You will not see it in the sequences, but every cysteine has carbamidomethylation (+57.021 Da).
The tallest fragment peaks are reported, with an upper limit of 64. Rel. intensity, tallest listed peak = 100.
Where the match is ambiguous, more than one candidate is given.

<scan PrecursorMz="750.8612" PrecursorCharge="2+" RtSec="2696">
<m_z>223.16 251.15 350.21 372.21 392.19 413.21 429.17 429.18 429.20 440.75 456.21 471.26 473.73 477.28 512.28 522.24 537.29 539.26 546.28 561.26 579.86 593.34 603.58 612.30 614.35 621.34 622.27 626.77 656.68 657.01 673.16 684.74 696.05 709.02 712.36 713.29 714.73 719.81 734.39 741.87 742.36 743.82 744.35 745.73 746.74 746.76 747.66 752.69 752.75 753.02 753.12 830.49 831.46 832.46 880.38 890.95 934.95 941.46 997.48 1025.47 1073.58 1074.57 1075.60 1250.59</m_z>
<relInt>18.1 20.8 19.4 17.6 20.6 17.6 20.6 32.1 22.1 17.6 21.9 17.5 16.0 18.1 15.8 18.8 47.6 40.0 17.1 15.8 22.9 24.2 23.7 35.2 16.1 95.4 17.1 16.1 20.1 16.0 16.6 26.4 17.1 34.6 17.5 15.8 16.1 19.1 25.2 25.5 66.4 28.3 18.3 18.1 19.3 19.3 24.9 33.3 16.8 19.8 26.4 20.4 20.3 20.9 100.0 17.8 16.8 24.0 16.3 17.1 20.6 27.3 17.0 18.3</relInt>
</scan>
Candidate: HLEQLPDENFMK
Est. probability: 85%
Alternatives: -
Chemical formula: C66H101N17O21S; Error: -0.0 ppm; Share of listed intensity explained: 30%; Backbone bonds with an ion: 4 of 11; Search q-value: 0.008; Neutral mass: 1499.708 Da; Order taken from the database: H1-L2, E3-L5, P6-E8, N9-F10, M11-K12
Peak identities:
mz,ion
223.16,a2
251.15,b2
522.24,y4-NH3
539.26,y4
593.34,a5
612.30,b10^2
621.34,b5
741.87,p-H2O^2
742.36,p-NH3^2
880.38,y7
1250.59,y10

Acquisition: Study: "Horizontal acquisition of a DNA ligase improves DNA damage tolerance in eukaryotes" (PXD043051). Biological source: Adineta vaga. Experimental condition: material: whole animal soluble protein extract. Digestion of the proteins employed trypsin. Run on timsTOF Pro.